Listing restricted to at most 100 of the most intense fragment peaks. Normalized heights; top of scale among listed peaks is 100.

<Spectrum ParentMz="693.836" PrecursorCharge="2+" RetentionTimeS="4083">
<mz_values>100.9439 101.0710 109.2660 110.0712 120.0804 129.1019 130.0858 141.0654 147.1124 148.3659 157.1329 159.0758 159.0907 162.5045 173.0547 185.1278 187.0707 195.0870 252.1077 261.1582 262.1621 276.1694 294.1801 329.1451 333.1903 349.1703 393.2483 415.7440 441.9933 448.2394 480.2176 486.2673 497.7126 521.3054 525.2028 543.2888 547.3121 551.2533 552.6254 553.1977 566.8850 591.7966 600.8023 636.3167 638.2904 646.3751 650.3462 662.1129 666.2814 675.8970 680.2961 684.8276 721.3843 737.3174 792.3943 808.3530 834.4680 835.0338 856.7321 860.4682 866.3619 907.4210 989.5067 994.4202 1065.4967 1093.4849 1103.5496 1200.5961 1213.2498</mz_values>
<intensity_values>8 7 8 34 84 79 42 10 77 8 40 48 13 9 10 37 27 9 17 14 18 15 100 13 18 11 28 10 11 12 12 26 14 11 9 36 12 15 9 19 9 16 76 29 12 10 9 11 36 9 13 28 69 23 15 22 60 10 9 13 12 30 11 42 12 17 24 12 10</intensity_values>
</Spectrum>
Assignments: 147.1124 y1 +K, 294.1801 y2 +F, 393.2483 y3 +V, 521.3054 y4 +Q, 650.3462 y5 +E, 721.3843 y6 +A, 834.4680 y7 +L, 486.2673 y8^2 +H, 543.2888 y10^2 +GG, 1200.5961 y11 +N[+0.9840], 600.8023 y11^2, 636.3167 y12^2 +A, 187.0707 b2 +DA, 553.1977 b6, 666.2814 b7 +L, 737.3174 b8 +A, 866.3619 b9 +E, 994.4202 b10 +Q, 497.7126 b10^2, 1093.4849 b11 +V, 129.1019 y1-H2O, 130.0858 y1-NH3, 276.1694 y2-H2O, 591.7966 y11-H2O^2, 159.0758 a2, 525.2028 a6, 638.2904 a7, 1065.4967 a11, 684.8276 precursor-H2O^2, 157.1329 int(LA-CO), 173.0547 int(N[+0.9840]G), 185.1278 int(LA), 195.0870 int(GH), 252.1077 int(GGH), 329.1451 int(AEQ), 101.0710 imm(Q), 110.0712 imm(H), 120.0804 imm(F)
Match: DAN[+0.9840]GGHLAEQVFK (confidence 0.99)
Modified residues: deamidation on N3; Theoretical neutral mass: 1385.6575 Da; Bond coverage: 11 of 12; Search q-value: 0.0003; Species: Sparus aurata; Precursor neutral mass: 1385.657 Da; Order not fixed by the main ion series: none

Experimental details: Sample from Sparus aurata. The sample: material: skin mucus; treatment: hypoxia. Cleaved with trypsin. What were the spectra measured on? Q Exactive.